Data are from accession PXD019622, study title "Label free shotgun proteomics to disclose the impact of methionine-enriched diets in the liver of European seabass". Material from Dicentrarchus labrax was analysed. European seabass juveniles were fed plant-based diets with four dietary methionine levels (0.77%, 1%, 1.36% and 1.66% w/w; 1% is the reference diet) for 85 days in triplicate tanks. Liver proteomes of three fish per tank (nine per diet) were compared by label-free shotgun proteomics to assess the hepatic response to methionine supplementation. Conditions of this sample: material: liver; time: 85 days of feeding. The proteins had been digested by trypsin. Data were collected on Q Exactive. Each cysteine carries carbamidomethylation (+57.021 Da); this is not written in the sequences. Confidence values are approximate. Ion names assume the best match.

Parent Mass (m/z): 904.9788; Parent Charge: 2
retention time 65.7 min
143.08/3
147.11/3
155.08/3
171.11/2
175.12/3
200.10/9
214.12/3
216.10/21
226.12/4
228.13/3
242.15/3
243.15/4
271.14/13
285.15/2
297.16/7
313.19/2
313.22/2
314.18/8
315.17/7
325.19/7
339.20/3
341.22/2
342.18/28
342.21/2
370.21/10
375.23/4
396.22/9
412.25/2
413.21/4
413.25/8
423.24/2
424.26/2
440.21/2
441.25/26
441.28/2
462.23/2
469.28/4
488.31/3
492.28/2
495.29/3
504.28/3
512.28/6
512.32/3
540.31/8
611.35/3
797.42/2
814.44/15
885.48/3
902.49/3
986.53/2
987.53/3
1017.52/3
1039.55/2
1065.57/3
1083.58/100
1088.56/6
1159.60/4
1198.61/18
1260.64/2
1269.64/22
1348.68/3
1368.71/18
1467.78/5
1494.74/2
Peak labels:
y10 1083.58
b5 342.18
b6 441.25
y12 1269.64
y13 1368.71
y11 1198.61
y7 814.44
b4 271.14
b3 200.10
b7 540.31
a5 314.18
a6 413.25
y14 1467.78
a4 243.15
y3 375.23
internal NV 214.12
internal AAV 242.15
y10-H2O 1065.57
a7 512.32
y1 175.12
b8 611.35
y4 504.28
y8 885.48
internal AA 143.08
b6-H2O 423.24
internal AV 171.11
internal AAAV 313.19
y7-NH3 797.42
internal AAVV 341.22
internal AAAA 285.15
y9 986.53
internal PNVE 440.21
Peptide call: GAAAAVVADPTAPNVEVTR
Chance of being right: 99%
Modified residues: none
Molecular formula: C77H129N23O27
Calculated monoisotopic mass: 1807.9428 Da
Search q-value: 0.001
From protein: Rho GDP-dissociation inhibitor 1 (arhgdia, A0A8C4IQL6)
Protein positions: 68-86
Protein's organism: Dicentrarchus labrax
Order taken from the database: G1-A3, P13-V15, V17-T18